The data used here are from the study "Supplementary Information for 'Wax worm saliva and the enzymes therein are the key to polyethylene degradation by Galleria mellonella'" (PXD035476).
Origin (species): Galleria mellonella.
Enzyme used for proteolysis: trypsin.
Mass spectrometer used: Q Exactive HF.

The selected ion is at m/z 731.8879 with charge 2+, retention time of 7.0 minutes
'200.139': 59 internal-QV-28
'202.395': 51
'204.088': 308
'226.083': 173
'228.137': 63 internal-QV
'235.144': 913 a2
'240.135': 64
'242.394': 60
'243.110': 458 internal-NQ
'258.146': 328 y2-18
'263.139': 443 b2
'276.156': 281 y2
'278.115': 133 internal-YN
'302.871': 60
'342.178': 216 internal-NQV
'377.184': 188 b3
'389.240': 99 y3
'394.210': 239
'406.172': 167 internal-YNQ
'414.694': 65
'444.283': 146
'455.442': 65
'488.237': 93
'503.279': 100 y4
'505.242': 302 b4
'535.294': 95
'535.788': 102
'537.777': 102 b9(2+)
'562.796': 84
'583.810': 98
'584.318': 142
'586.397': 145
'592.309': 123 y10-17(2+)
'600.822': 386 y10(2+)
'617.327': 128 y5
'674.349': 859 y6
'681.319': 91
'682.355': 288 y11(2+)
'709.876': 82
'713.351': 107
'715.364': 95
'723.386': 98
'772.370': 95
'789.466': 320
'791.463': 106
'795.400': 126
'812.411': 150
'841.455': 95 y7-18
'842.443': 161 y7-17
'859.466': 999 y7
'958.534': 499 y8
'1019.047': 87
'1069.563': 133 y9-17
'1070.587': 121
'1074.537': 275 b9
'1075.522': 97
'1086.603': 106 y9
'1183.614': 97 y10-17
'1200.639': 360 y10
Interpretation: VYNQVK(cam)GNNLEK
P(correct): 0.90
Chemical formula: C63H103N19O21
Precursor mass error: +2.5 ppm
Cleavages seen: 10 of 11
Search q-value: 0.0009
Protein's organism: Galleria mellonella
Observed mass: 1461.761 Da
Residues the ladder does not order: E11-K12